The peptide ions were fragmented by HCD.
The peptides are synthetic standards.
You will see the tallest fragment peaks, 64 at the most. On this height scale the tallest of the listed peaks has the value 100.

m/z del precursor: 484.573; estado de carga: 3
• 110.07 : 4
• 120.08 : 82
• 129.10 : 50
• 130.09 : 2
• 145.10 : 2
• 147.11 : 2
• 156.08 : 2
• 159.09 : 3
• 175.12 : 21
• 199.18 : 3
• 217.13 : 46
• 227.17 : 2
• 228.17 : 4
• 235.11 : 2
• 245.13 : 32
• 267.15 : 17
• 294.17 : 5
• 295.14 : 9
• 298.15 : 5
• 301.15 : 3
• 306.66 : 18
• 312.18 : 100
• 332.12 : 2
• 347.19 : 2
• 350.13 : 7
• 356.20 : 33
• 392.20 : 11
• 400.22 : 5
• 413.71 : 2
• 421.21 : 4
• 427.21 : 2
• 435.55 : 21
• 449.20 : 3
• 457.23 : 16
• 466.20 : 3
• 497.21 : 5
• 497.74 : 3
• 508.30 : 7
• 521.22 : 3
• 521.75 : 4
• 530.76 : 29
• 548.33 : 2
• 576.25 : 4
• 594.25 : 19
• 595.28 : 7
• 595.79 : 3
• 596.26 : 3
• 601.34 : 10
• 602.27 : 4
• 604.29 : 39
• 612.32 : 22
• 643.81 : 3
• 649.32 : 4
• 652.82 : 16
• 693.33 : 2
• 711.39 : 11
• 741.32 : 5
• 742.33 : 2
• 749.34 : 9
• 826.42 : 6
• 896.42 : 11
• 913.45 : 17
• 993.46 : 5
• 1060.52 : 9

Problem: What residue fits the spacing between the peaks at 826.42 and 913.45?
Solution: The gap amounts to 87.03; the matching residue is serine (S) at residue mass 87.03.

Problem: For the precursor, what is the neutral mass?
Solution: The calculation (m/z − 1.00728) × 3 returns 1450.697 Da.

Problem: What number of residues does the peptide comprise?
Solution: 12 residues.

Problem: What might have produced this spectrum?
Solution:
1. FPFFSDVKGDHR: 99%

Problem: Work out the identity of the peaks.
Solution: {"175.12": "y1 +R", "312.18": "y2 +H", "427.21": "y3 +D", "612.32": "y5 +KG", "306.66": "y5++", "711.39": "y6 +V", "356.20": "y6++", "826.42": "y7 +D", "413.71": "y7++", "913.45": "y8 +S", "457.23": "y8++", "1060.52": "y9 +F", "530.76": "y9++", "604.29": "y10++ +F", "652.82": "y11++ +P", "435.55": "y11+++", "245.13": "b2 +FP", "392.20": "b3 +F", "294.17": "y2-H2O", "298.15": "y5-NH3++", "347.19": "y6-H2O++", "896.42": "y8-NH3", "521.75": "y9-H2O++", "643.81": "y11-H2O++", "217.13": "a2", "228.17": "internal-VK", "235.11": "internal-FS", "267.15": "internal-FF-CO", "295.14": "internal-FF", "301.15": "internal-KGD", "332.12": "internal-FSD-H2O", "350.13": "internal-FSD", "400.22": "internal-DVKG", "449.20": "internal-FSDV", "594.25": "internal-PFFSD", "110.07": "imm H", "120.08": "imm F"}